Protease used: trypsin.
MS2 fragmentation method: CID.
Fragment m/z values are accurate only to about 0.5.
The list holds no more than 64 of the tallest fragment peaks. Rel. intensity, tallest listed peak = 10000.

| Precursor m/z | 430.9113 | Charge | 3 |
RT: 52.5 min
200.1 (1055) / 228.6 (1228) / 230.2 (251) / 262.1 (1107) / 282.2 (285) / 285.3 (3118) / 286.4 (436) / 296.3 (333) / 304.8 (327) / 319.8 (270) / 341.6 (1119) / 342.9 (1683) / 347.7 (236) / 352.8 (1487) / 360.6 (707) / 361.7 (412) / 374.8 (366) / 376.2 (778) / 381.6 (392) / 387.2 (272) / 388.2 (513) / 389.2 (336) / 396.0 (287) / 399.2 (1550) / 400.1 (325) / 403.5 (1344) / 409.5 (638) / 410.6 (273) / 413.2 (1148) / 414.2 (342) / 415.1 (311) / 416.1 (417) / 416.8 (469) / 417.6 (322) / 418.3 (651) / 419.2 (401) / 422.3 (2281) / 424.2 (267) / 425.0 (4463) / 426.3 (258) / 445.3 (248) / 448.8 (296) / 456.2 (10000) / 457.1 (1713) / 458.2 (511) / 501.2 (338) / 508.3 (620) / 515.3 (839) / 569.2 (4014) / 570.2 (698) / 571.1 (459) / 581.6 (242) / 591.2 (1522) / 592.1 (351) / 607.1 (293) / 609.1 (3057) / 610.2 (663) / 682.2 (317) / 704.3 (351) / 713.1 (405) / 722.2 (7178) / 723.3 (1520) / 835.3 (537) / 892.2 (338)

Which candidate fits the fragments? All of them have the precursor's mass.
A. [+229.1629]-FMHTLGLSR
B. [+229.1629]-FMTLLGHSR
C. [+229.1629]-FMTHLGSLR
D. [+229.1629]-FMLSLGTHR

[+229.1629]-FMTLLGHSR, choice B. Tally of matched b and y ions: 5 for A, 16 for B, 6 for C and 3 for D.

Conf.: 0.99
Identified fragments: y2+ +SR 262.1; y3+ +H 399.2; y3++ 200.1; y4+ +G 456.2; y4++ 228.6; y5+ +L 569.2; y5++ 285.3; y6+ +L 682.2; y6++ 341.6; b3+ +[+229.1629]-FMT 609.1; b4+ +L 722.2; b5+ +L 835.3; b7++ +GH 515.3; b3-H2O+ 591.2; b4-H2O++ 352.8; precursor-H2O+++ 425.0; y3+ M+1 400.1; y4+ M+1 457.1; y5+ M+1 570.2; b3-H2O+ M+1 592.1; b3+ M+1 610.2; b4+ M+1 723.3